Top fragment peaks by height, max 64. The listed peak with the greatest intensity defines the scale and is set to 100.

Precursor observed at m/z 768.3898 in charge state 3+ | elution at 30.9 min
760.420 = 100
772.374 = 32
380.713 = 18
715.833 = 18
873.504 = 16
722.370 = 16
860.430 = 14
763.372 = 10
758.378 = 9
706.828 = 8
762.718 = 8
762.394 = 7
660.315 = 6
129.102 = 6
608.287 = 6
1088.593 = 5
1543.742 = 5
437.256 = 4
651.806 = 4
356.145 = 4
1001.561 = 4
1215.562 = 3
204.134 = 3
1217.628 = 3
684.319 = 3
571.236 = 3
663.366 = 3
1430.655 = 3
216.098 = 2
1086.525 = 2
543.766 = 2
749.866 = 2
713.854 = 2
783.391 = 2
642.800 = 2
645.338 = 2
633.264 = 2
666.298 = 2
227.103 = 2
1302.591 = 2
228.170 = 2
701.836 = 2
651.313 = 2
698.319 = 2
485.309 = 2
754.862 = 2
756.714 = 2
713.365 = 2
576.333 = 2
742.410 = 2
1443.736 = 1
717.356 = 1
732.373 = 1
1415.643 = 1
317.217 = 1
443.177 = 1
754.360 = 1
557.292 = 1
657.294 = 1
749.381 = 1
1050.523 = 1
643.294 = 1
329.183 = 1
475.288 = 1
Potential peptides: {"VKSGLC[Carbamidomethyl]SQPEESQLPSTSALGK": "confident"}
Modified residues: carbamidomethylation on C6 | Precursor error: +0.0 ppm | Intensity explained: 90% | Neutral mass: 2302.148 Da | Stretches of unproven order: V1-K2, S3-L5, P9-E10, S18-A19, G21-K22
Marked peaks:
760.420 → y8
772.374 → b14^2+
380.713 → y8^2+
715.833 → b13^2+
873.504 → y9
722.370 → y14^2+
860.430 → b8
763.372 → b14-H2O^2+
706.828 → b13-H2O^2+
762.718 → precursor-NH3^3+
762.394 → precursor-H2O^3+
129.102 → y1-H2O
608.287 → b11^2+
1088.593 → y11
1543.742 → b14
437.256 → y9^2+
651.806 → b12^2+
356.145 → internal-PEE
1001.561 → y10
1215.562 → b11
204.134 → y2
1217.628 → y12
684.319 → internal-PEESQL
571.236 → internal-PEESQ
663.366 → y7
1430.655 → b13
216.098 → internal-SQ
1086.525 → b10
543.766 → b10^2+
713.854 → y14-NH3^2+
642.800 → b12-H2O^2+
645.338 → b6
227.103 → internal-PE
1302.591 → b12
228.170 → b2
485.309 → b5
713.365 → y14-H2O^2+
576.333 → y6
742.410 → y8-H2O
1443.736 → y14
732.373 → b7
317.217 → y3
443.177 → internal-PEES
557.292 → internal-PSTSAL
1050.523 → b20^2+
643.294 → b12-NH3^2+
329.183 → internal-SQL
475.288 → y5

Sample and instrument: Recorded for this sample: run type: standard. The data were collected using HCD fragmentation. Sample: chemically synthesised peptides.